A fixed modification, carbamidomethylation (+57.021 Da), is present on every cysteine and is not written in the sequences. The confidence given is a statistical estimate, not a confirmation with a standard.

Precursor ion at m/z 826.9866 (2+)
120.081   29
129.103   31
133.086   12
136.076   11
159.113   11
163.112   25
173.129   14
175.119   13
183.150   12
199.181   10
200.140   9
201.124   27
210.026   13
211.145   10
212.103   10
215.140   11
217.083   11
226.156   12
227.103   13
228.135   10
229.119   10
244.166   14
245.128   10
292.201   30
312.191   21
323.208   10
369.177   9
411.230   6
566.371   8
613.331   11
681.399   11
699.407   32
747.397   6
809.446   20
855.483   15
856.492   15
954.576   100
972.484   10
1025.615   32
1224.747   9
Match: SLLDAKAPGIIGAITGR, probability 0.90
Theoretical neutral mass: 1651.9621 Da; Precursor error: -2.1 ppm; Explained intensity: 36%; Measured neutral mass: 1651.959 Da
Identified fragments:
* 173.129 = a2
* 175.119 = y1
* 201.124 = b2
* 411.230 = b4-H2O
* 681.399 = b7-H2O
* 699.407 = b7
* 954.576 = y10
* 1025.615 = y11
* 1224.747 = y13

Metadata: Proteins were digested with trypsin. For these measurements the instrument was Q Exactive HF and fragmentation was done by HCD.